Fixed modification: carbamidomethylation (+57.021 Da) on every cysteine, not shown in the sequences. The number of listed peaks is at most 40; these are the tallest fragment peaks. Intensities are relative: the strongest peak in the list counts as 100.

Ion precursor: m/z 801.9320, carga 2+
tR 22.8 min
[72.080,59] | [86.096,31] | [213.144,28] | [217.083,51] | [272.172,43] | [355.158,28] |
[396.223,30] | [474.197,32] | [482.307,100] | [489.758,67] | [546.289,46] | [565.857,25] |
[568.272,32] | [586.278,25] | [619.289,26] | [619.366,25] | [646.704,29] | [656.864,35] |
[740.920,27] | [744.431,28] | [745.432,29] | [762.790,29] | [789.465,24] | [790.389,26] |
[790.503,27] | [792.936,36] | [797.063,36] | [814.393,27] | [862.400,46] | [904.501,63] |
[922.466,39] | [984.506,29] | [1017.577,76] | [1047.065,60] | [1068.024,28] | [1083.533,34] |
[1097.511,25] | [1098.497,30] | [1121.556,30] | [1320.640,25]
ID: DSAQALLDGLHPLPR (very high)
Theoretical neutral mass: 1601.8526 Da | Precursor mass error: -1.9 ppm | Share of listed intensity explained: 41% | Cleavages seen: 7 of 14 | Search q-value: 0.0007 | Protein's organism: Equus caballus | Precursor neutral mass: 1601.849 Da | Stretches of unproven order: S2-L6, G9-L10, P12-L13, P14-R15
Assignments: immonium L/I (86.096), y2 (272.172), y4 (482.307), b6-H2O (568.272), b6 (586.278), y5 (619.366), y12-NH3^2+ (656.864), y14^2+ (744.431), y7 (789.465), p-H2O^2+ (792.936), b8 (814.393), y8 (904.501), b10 (984.506), y9 (1017.577), b11 (1121.556)

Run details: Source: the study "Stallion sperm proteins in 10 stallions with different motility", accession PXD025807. The biological source of the sample is Equus caballus. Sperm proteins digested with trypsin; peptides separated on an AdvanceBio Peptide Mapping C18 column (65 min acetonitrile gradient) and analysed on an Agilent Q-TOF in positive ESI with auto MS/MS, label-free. Conditions of this sample: material: spermatozoa; method: reversed-phase UHPLC, positive ESI, Q-TOF, auto MS/MS, label-free. Protease for the digest: trypsin. Fragmented using CID.